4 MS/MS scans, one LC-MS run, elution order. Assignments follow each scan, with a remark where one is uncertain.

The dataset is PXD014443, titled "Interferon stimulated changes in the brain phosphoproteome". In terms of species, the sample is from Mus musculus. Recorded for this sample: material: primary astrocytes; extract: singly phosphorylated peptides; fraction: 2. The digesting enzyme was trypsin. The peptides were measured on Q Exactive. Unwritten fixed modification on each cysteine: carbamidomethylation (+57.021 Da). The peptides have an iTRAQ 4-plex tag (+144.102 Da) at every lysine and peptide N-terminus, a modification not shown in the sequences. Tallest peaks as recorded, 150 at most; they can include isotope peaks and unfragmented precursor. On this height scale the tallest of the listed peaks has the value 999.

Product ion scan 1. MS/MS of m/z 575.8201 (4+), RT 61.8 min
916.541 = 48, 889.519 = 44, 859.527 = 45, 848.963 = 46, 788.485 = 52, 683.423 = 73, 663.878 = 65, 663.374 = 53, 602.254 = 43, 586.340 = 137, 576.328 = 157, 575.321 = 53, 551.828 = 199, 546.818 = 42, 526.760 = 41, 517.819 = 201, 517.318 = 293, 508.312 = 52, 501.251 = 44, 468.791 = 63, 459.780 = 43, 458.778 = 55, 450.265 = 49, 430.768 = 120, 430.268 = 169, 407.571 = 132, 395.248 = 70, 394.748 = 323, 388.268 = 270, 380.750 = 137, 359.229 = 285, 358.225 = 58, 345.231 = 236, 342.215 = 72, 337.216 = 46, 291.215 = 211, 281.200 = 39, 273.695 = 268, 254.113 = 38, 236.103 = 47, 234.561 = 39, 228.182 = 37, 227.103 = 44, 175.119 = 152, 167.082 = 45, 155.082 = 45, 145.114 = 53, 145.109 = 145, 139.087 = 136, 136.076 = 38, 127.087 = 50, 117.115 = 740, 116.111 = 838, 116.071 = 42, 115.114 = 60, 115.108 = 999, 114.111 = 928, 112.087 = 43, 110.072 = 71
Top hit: AKTQAAGPSS[+79.9663]PPRPPTPK
Posterior probability: 95%
Other contenders: nothing close
Modifications: phosphorylation on S10; From protein: DNA repair protein XRCC1 (Xrcc1, Q60596); Residues: 437-454; Taxon: Mus musculus
Explained peaks: Imm-R-NH3 at 112.087; reporter at 114.111; reporter at 115.108; reporter at 115.114; reporter at 116.111; reporter at 117.115; internal-GP-CO at 127.087; cleaved tag at 145.109; internal-GP at 155.082; y1 at 291.215; y5++ at 342.215; b4++ at 359.229; y2 at 388.268; b5++ at 394.748; b5++ iso1 at 395.248; b6++ at 430.268; b6++ iso1 at 430.768; b7-NH3++ at 450.265; b7++ at 458.778; y7++ at 468.791; y8-H2O++ at 508.312; y8++ at 517.318; y8++ iso1 at 517.819; y9-H3PO4++ at 551.828; y5 at 683.423; b5 at 788.485; b6 at 859.527; b7 at 916.541

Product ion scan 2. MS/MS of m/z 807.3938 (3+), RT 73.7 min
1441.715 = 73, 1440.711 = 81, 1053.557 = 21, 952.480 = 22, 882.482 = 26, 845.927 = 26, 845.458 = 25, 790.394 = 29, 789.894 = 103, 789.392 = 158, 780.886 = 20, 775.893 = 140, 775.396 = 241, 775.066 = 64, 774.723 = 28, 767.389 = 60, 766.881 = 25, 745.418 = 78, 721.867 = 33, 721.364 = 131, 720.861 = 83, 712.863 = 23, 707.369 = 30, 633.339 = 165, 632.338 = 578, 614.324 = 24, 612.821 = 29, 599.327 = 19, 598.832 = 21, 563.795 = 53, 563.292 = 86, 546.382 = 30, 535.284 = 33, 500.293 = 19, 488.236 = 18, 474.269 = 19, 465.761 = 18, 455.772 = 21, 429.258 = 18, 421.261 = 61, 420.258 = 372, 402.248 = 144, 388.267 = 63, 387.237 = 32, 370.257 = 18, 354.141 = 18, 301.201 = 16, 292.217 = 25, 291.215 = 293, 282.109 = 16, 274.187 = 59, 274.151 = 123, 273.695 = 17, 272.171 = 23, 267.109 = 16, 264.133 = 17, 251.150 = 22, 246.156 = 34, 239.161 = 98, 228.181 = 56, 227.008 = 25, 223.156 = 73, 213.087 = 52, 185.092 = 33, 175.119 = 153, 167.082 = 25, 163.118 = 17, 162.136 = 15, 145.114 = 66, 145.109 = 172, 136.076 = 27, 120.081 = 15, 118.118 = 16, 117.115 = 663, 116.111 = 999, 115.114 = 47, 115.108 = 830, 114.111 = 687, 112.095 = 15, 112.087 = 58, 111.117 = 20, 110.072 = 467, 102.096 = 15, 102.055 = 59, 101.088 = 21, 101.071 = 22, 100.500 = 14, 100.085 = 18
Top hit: EISQSRNPS[+79.9663]VSEHLPDEK
Posterior probability: 95%
Other contenders: nothing close
Modifications: phosphorylation on S9; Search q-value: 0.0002; From protein: Pericentriolar material 1 protein (Pcm1, Q9R0L6); Residues: 376-393; Taxon: Mus musculus
Explained peaks: Imm-Q at 101.071; Imm-E at 102.055; Imm-H at 110.072; Imm-R-NH3 at 112.087; reporter at 114.111; reporter at 115.108; reporter at 115.114; reporter at 116.111; reporter at 117.115; reporter iso1 at 118.118; cleaved tag at 145.109; internal-PD-CO at 185.092; internal-PD at 213.087; internal-HL-CO at 223.156; a1 at 246.156; internal-HL at 251.150; internal-EH at 267.109; b1 at 274.151; y1-NH3 at 274.187; y1 at 291.215; y1 iso1 at 292.217; internal-SEH at 354.141; b2 at 387.237; y2-H2O at 402.248; y2 at 420.258; y2 iso1 at 421.261; b3 at 474.269; y3 at 535.284; b9-H3PO4++ at 563.292; b9-H3PO4++ iso1 at 563.795; b10-H3PO4++ at 612.821; y4-H2O at 614.324; y4 at 632.338; y4 iso1 at 633.339; b12-H3PO4++ at 720.861; b12-H3PO4++ iso1 at 721.364; b12-H3PO4++ iso2 at 721.867; y5 at 745.418; b13-H3PO4++ at 789.392; b13-H3PO4++ iso1 at 789.894; b13-H3PO4++ iso2 at 790.394; b6 at 845.458; b14-H3PO4++ at 845.927; y6 at 882.482; b12-H3PO4 at 1440.711; b12-H3PO4 iso1 at 1441.715

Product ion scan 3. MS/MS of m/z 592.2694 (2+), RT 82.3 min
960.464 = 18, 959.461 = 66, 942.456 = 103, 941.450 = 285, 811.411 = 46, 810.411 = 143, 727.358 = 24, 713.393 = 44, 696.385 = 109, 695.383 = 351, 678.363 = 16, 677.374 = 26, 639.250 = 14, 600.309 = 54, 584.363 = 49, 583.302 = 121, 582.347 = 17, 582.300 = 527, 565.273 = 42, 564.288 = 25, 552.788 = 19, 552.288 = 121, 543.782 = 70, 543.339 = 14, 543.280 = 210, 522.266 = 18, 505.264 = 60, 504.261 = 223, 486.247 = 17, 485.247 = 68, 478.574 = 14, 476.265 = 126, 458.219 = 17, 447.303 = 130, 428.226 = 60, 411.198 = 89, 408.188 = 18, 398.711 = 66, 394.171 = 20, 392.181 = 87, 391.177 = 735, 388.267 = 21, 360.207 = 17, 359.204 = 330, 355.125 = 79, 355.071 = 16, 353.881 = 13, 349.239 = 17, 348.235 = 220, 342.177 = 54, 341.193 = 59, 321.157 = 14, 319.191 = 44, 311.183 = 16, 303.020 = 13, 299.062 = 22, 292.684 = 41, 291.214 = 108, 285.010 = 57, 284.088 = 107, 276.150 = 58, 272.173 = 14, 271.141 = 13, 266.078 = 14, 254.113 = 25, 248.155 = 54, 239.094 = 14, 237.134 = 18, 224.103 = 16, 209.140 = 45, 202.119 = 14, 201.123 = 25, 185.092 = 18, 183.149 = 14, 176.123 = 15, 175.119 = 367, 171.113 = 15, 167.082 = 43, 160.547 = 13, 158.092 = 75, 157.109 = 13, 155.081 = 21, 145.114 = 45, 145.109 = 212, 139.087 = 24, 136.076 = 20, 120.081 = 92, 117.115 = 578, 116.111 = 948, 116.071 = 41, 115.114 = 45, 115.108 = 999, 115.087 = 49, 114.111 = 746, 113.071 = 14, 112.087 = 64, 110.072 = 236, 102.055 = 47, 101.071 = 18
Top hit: MDLPGS[+79.9663]PSR
Posterior probability: 99%
Other contenders: nothing close
Modifications: phosphorylation on S6; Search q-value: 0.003; From protein: Tau-tubulin kinase 1 (Ttbk1, Q6PCN3); Residues: 479-487; Taxon: Mus musculus
Explained peaks: Imm-R-NH3 at 112.087; reporter at 114.111; reporter at 115.108; reporter at 115.114; reporter at 116.111; reporter at 117.115; cleaved tag at 145.109; internal-PG at 155.081; y1-H2O at 157.109; y1-NH3 at 158.092; internal-PS-H2O at 167.082; y1 at 175.119; y1 iso1 at 176.123; internal-PS at 185.092; a1 at 248.155; b1 at 276.150; y3-H2O at 341.193; y3-NH3 at 342.177; y3 at 359.204; y3 iso1 at 360.207; b2 at 391.177; b2 iso1 at 392.181; y4-H3PO4 at 428.226; a3 at 476.265; y5-H3PO4 at 485.247; y5-H3PO4 iso1 at 486.247; b3 at 504.261; b3 iso1 at 505.264; prec-H3PO4++ at 543.280; prec-H3PO4++ iso1 at 543.782; y6-H3PO4 at 582.300; y6-H3PO4 iso1 at 583.302; y7-H3PO4 at 695.383; y7-H3PO4 iso1 at 696.385; b6-H3PO4 at 727.358; y8-H3PO4 at 810.411; y8-H3PO4 iso1 at 811.411

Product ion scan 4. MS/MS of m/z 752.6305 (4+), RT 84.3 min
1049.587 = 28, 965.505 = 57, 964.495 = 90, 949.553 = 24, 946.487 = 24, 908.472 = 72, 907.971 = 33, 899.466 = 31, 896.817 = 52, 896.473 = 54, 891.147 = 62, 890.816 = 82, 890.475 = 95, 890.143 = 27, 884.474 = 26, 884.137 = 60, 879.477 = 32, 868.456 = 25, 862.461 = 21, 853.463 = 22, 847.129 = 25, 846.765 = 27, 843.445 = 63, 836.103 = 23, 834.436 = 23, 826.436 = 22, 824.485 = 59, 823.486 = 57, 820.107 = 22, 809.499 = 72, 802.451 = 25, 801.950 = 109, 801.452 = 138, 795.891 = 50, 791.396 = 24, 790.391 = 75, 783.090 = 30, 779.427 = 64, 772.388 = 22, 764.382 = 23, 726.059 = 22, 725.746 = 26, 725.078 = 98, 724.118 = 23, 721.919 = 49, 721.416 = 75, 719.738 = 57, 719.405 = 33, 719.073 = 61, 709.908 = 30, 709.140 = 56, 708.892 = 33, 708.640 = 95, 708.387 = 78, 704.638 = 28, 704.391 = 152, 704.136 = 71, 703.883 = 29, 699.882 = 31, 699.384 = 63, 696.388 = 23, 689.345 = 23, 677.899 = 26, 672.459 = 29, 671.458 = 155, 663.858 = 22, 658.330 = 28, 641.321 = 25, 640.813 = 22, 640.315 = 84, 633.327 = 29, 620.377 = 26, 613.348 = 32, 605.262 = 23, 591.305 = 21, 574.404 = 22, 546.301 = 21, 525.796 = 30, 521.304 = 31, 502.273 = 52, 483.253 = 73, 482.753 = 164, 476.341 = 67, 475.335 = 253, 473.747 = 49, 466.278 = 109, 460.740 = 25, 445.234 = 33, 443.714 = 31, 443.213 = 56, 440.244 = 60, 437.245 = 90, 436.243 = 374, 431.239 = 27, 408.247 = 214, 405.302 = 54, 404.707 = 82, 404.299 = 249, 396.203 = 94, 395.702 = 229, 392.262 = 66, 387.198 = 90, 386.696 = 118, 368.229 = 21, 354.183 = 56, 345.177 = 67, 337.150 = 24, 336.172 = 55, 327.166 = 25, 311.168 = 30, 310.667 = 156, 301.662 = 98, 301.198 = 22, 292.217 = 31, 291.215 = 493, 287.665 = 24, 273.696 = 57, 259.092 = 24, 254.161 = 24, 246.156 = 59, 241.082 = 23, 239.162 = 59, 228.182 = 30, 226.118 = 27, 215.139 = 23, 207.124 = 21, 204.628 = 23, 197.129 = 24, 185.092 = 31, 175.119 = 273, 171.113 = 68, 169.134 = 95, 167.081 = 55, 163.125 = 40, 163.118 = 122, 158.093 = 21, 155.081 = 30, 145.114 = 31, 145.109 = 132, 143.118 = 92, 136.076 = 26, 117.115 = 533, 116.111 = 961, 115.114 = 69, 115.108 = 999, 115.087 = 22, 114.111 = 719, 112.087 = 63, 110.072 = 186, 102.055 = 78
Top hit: GPHPSSTVGLEEDSGKESSS[+79.9663]PVALK
Posterior probability: 35%
Other contenders: GPHPSSTVGLEEDSGKES[+79.9663]SSPVALK (confidence 10%); GPHPSS[+79.9663]TVGLEEDSGKESSSPVALK (confidence 10%); GPHPSSTVGLEEDS[+79.9663]GKESSSPVALK (confidence 10%)
Same sequence; the site is what is uncertain.
Explained peaks for the first candidate: Imm-E at 102.055; Imm-H at 110.072; reporter at 114.111; reporter at 115.108; reporter at 115.114; reporter at 116.111; reporter at 117.115; internal-GL-CO at 143.118; cleaved tag at 145.109; internal-PS-H2O at 167.081; internal-PV-CO at 169.134; internal-GL at 171.113; internal-PS at 185.092; internal-PV at 197.129; internal-EE-H2O at 241.082; internal-EE at 259.092; y1 at 291.215; y1 iso1 at 292.217; b5-H2O++ at 301.662; b5++ at 310.667; b5++ iso1 at 311.168; b6-H2O++ at 345.177; b6++ at 354.183; b7-H2O++ at 395.702; b7-H2O++ iso1 at 396.203; y2 at 404.299; b7++ at 404.707; y2 iso1 at 405.302; a3 at 408.247; b3 at 436.243; b3 iso1 at 437.245; b8-H2O++ at 445.234; b9-H2O++ at 473.747; y3 at 475.335; y3 iso1 at 476.341; b9++ at 482.753; b9++ iso1 at 483.253; internal-SGKE at 546.301; y4 at 574.404; y5 at 671.458; y5 iso1 at 672.459; b6-H2O at 689.345; b7-H2O at 790.391; b7-H2O iso1 at 791.396; b9-H2O at 946.487; b9 at 964.495; b9 iso1 at 965.505